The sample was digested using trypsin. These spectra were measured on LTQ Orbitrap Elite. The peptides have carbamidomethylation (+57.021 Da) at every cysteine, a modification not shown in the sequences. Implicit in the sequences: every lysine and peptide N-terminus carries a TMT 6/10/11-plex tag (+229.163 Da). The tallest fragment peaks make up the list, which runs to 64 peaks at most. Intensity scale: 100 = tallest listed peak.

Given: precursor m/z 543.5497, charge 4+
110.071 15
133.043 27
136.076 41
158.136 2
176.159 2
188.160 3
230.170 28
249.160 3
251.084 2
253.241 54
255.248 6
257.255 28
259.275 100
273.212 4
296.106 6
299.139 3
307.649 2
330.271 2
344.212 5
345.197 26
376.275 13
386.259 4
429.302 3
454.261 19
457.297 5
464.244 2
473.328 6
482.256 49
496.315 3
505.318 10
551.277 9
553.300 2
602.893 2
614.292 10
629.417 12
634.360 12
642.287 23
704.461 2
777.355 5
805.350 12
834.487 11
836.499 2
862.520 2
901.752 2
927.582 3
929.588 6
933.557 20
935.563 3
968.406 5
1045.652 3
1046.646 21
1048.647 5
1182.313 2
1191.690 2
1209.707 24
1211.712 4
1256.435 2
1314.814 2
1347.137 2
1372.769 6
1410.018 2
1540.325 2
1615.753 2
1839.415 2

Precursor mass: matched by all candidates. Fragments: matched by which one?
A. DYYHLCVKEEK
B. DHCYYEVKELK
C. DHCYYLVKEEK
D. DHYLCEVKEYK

The answer is C. Counting the matched b and y ions gives 5 for A, 6 for B, 9 for C and 3 for D.

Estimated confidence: confident
Labelled peaks: [(376.275, "y1+"), (505.318, "y2+"), (634.360, "y3+"), (496.315, "y4++"), (345.197, "b1+"), (482.256, "b2+"), (642.287, "b3+"), (805.350, "b4+"), (968.406, "b5+"), (464.244, "b2-H2O+"), (454.261, "a2+"), (614.292, "a3+"), (777.355, "a4+"), (110.071, "Imm-H"), (133.043, "Imm-C(cam)"), (136.076, "Imm-Y"), (230.170, "tag ion")]